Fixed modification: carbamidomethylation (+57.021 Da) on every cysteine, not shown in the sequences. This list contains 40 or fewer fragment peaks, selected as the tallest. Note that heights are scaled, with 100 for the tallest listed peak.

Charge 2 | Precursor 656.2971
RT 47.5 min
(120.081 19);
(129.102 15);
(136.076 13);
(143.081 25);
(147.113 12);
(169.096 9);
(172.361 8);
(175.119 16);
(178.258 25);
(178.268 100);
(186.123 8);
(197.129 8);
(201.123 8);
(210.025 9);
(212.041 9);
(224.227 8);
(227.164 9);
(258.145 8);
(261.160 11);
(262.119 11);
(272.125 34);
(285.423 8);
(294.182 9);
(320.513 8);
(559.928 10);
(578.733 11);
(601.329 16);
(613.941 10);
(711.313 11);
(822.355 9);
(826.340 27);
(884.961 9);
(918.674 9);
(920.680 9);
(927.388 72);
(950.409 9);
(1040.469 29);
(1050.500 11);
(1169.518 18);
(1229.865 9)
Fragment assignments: {"927.388": "y7", "272.125": "b3", "1040.469": "y8", "826.340": "y6", "143.081": "b2", "120.081": "imm. F", "1169.518": "y9", "175.119": "y1", "711.313": "y5"}
Suggested sequence: AAELTDEEFMR (prob. 0.99)
Mods: none
Elemental formula: C55H86N14O21S
Monoisotopic mass: 1310.5813 Da
Precursor error: -1.2 ppm
Cleavages seen: 6 of 10
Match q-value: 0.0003
Source protein: Protein bassoon (A0A096NDF4)
Precursor neutral mass: 1310.580 Da

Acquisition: Conditions of this sample: organism: Papio (baboon). The proteins underwent trypsin digestion. Instrument and fragmentation method: Orbitrap Fusion Lumos, HCD.